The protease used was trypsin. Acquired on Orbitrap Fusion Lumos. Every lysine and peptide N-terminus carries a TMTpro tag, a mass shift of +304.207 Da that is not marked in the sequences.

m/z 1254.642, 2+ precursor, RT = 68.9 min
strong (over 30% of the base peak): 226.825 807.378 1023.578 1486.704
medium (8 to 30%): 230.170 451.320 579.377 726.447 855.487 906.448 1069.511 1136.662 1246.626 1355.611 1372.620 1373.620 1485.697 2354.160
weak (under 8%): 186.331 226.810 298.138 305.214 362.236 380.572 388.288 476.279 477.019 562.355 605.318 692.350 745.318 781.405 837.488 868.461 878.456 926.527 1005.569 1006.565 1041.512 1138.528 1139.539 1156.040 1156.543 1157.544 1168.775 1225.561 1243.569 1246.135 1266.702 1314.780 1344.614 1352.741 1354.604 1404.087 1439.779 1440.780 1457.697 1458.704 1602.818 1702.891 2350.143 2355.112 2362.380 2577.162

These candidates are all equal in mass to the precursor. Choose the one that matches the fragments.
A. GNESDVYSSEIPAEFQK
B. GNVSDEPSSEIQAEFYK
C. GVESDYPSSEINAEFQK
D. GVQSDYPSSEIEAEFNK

Option A. Matched b and y ions stand at 21 for A, 5 for B, 8 for C and 2 for D.

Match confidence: 99%
Interpreted peaks: int. PAE at 298.138 | cleaved tag at 305.214 | b1 at 362.236 | y1 at 451.320 | b2 at 476.279 | y2-17 at 562.355 | y2 at 579.377 | b3 at 605.318 | b4 at 692.350 | y3 at 726.447 | b5 at 807.378 | y4-18 at 837.488 | y4 at 855.487 | a6 at 878.456 | b6 at 906.448 | y5 at 926.527 | y6-18 at 1005.569 | y6-18 M+1 at 1006.565 | y6 at 1023.578 | a7 at 1041.512 | b7 at 1069.511 | y7 at 1136.662 | b8-18 at 1138.528 | b8-18 M+1 at 1139.539 | b8 at 1156.543 | b8 M+1 at 1157.544 | b9-18 at 1225.561 | b9 at 1243.569 | precursor-17^2+ at 1246.135 | a10 at 1344.614 | y9 at 1352.741 | b10-18 at 1354.604 | b10 at 1372.620 | b10 M+1 at 1373.620 | y10 at 1439.779 | y10 M+1 at 1440.780 | a11 at 1457.697 | a11 M+1 at 1458.704 | b11 at 1485.697 | b11 M+1 at 1486.704 | y11 at 1602.818